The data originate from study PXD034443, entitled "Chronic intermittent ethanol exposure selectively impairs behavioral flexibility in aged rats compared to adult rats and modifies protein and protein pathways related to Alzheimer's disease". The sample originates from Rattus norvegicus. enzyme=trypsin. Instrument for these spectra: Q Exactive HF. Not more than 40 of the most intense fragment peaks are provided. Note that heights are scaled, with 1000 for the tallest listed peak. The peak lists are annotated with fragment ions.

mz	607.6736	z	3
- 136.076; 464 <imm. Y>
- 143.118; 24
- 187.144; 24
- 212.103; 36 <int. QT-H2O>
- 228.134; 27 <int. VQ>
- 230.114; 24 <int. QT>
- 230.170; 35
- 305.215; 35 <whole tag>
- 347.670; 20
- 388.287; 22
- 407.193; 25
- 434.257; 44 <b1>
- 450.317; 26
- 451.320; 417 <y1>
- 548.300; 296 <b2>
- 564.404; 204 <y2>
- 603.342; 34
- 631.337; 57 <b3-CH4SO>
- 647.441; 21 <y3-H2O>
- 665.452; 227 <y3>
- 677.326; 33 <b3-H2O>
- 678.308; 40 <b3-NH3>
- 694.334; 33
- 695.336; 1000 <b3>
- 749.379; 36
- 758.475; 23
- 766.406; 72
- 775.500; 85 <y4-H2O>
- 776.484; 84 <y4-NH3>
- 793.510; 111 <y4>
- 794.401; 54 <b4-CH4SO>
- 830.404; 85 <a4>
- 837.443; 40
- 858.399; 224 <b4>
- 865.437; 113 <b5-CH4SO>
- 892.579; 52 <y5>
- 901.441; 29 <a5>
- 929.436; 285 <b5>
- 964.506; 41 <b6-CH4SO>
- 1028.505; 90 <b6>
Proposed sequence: [+304.2071]-ENM[+15.9949]YAVQTLK[+304.2071]
How sure: 0.99
PTMs: a TMTpro tag on the N-terminus, oxidation on M3 and a TMTpro tag on K10
Formula: C68[13C]14H135N15[15N]4O24S
Bond coverage: 9 of 9
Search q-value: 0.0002
Protein's organism: Rattus norvegicus
Measured neutral mass: 1819.999 Da
Order not shown by the fragments: none